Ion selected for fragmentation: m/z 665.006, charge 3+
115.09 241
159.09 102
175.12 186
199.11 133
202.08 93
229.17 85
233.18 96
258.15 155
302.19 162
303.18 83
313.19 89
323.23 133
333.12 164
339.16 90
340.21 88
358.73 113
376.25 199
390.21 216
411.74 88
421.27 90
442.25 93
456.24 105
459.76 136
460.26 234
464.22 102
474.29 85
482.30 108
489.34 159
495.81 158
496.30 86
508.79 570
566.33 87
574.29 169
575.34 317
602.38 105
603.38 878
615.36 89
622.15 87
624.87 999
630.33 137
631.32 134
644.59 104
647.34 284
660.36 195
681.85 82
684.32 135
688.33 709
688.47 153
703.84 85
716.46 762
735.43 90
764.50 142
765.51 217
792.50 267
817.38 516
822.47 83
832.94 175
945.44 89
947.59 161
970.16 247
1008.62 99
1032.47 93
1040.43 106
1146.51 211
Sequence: [+304.2071]-ALNIMNSQEGGPSSQR - high
Modifications: a TMTpro tag on the N-terminus; Elemental formula: C75[13C]7H138N24[15N]2O29S; Calculated mass: 1992.0019 Da; From protein: Ena/VASP-like protein (EVL, Q9UI08); Taxon: Homo sapiens; Observed mass: 1991.996 Da; Specificity: one end was not made by the enzyme; Order taken from the database: P12-S13
Interpreted peaks:
- 175.12: y1
- 303.18: y2
- 333.12: int. MNS
- 376.25: b1
- 390.21: y3
- 464.22: y9-H2O 2+
- 489.34: b2
- 574.29: y5
- 603.38: b3
- 631.32: y6
- 688.33: y7
- 688.47: a4
- 716.46: b4
- 817.38: y8
- 945.44: y9
- 1032.47: y10
- 1146.51: y11

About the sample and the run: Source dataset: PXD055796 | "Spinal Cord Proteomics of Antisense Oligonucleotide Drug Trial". In terms of species, the sample is from Homo sapiens. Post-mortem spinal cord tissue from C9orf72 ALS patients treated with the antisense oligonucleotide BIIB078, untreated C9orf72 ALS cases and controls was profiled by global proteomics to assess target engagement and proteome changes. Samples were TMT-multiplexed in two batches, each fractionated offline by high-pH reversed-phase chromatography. Recorded for this sample: run type: fraction series; material: spinal cord tissue; extract: high-pH reversed-phase peptide fraction; fraction: 87. Enzyme: trypsin. Peptides were fragmented with HCD and the spectra were recorded on Orbitrap Astral.